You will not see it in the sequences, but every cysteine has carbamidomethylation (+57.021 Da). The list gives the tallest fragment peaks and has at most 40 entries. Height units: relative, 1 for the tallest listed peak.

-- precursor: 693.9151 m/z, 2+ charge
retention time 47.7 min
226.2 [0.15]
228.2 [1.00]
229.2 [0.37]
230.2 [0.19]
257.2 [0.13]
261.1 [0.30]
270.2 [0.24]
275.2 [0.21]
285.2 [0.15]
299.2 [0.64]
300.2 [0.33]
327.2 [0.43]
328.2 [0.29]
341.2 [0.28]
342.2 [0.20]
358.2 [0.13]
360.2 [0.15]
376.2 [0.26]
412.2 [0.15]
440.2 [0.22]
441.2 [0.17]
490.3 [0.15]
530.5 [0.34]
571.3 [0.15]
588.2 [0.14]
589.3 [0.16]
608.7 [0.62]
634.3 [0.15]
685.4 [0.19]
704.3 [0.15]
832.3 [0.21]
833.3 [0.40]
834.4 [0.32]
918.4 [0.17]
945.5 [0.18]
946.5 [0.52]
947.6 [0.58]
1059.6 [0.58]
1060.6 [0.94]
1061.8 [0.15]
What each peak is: 261.1 y2, 360.2 y3, 571.3 a5
Best hit: KLEDILTTIVNK
Estimated probability: 60%
Measured neutral mass: 1385.816 Da

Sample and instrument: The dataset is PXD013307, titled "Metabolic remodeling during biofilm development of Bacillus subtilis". The sample originates from Bacillus subtilis subsp. subtilis NCIB 3610 = ATCC 6051 = DSM 10. The sample: strain: NCIB 3610; material: pellicle biofilm cells; time: 28 h. Proteins were proteolysed with trypsin. Which fragmentation method? HCD. Fragment masses are of low resolution, good to about 0.5 m/z.